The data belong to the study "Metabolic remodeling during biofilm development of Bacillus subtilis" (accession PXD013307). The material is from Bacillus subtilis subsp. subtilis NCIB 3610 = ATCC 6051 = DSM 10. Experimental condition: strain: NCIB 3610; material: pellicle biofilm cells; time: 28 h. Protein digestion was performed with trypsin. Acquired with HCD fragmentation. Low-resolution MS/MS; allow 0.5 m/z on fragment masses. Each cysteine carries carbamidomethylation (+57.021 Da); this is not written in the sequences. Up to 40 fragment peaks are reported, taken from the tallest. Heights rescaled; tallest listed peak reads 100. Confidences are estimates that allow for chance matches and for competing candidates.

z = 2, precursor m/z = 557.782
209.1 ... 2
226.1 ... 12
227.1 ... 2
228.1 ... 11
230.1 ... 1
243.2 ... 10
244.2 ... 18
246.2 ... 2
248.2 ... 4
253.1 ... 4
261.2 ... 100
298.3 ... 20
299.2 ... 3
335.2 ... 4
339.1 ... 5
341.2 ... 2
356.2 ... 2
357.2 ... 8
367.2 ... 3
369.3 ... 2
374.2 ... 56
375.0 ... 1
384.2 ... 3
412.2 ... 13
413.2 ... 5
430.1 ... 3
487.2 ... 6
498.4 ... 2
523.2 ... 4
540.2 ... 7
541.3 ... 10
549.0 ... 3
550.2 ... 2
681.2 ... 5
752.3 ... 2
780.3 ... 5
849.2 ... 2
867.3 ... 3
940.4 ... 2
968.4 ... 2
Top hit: TREYMVSTK, 0.90
Theoretical neutral mass: 1113.5488 Da | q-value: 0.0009 | From protein: Putative lipoprotein YvcA (yvcA, O06965) | Order not fixed by the main ion series: T1-M5
Ions assigned:
- y2, 248.2
- y3, 335.2
- b3-H2O, 369.3
- prec-H2O++, 549.0
- b5, 681.2
- a6, 752.3
- b6, 780.3
- b7, 867.3
- b8, 968.4